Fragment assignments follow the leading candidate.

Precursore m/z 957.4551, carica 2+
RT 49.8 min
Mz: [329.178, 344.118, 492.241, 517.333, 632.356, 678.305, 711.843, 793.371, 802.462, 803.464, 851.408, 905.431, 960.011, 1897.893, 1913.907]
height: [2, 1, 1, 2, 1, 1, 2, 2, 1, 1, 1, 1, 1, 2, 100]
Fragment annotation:
y(4) 517.333
y(5) +D 632.356
y(7) +GI 802.462
y(13)^2+ 711.843
y(14)^2+ +Y 793.371
b(3) +TNL 329.178
b(4) +Y 492.241
b(6) +AD 678.305
p 1913.907
Peptide matches:
- TNLYADGDFDGIDKLEK 90%
Modified residues: none
Mass error: -5.1 ppm
Share of listed intensity explained: 93%
Residues whose order the peaks leave open: T1-L3, A5-D6, G7-D10, G11-I12, K14-K17

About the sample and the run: Digestion: trypsin.